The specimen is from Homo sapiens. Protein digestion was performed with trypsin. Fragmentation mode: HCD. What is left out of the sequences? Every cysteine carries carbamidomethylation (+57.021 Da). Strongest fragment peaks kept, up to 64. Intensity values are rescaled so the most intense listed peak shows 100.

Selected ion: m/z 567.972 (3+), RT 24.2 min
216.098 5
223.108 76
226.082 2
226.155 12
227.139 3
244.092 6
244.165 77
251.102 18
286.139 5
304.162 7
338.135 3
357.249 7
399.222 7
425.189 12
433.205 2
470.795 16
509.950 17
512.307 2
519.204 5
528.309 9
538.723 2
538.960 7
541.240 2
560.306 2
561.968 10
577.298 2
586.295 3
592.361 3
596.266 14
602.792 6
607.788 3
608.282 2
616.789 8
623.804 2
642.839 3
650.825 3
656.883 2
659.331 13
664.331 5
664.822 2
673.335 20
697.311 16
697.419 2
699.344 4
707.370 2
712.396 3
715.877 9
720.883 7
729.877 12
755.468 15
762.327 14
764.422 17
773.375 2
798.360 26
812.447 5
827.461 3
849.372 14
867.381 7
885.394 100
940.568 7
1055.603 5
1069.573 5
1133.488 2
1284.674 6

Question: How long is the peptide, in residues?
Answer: Peptide length = 16 residues.

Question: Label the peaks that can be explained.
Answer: 244.17: y2, 357.25: y3, 755.47: y7, 940.57: y9, 470.80: y9^2, 1055.60: y10, 528.31: y10^2, 592.36: y11^2, 656.88: y12^2, 764.42: y14^2, 509.95: y14^3, 538.96: y15^3, 519.20: b5, 762.33: b7, 1133.49: b11, 616.79: b12^2, 673.34: b13^2, 729.88: b14^2, 226.16: y2-H2O, 227.14: y2-NH3, 712.40: y13-NH3^2, 244.09: b3-H2O, 607.79: b12-H2O^2, 608.28: b12-NH3^2, 664.33: b13-H2O^2, 664.82: b13-NH3^2, 561.97: precursor-H2O^3, 286.14: int(GEV), 399.22: int(GEVI)

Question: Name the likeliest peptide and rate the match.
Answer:
* SSSQEKN(deam)GKGEVIIPK | 99%